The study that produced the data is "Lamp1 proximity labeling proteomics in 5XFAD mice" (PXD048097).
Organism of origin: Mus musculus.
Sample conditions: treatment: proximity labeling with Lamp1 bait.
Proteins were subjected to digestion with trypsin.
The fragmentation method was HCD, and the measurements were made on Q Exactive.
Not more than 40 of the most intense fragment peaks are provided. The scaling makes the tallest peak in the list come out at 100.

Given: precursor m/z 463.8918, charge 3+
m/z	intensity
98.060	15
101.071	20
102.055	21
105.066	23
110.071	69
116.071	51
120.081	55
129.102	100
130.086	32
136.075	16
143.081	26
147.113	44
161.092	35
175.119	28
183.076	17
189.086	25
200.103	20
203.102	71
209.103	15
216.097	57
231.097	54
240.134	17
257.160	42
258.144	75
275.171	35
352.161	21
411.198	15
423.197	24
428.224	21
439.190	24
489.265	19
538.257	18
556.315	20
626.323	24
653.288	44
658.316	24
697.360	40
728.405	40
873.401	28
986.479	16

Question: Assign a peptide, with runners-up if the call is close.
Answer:
1. STSQLSQTESGHK (prob. 99%)

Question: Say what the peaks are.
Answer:
101.071: immonium Q
102.055: immonium E
110.071: immonium H
129.102: y1-H2O
130.086: y1-NH3
147.113: y1
161.092: a2
189.086: b2
411.198: y4-NH3
428.224: y4
658.316: y6
873.401: y8
986.479: y9